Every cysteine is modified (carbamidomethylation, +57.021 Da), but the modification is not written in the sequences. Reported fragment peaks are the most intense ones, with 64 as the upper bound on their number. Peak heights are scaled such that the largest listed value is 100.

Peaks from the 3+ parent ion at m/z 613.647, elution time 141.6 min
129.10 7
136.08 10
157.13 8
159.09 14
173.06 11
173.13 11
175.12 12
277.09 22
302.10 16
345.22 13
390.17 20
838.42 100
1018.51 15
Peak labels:
175.12 y1 +R
345.22 y3 +LG
1018.51 y10
173.06 b2 +DG
302.10 b3 +E
First choice: DGEIGVLHADGTTLDLGR
Conf.: fairly high, 90%
Modifications: none
Cleavages seen: 5 of 17
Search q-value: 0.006
From protein: Glutamine--fructose-6-phosphate aminotransferase [isomerizing] (THAPSDRAFT_39696, B8BVN5)
Order not shown by the fragments: D1-G2, I4-H8, A9-D15, L16-G17

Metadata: The proteins underwent trypsin digestion. Which instrument? Q Exactive.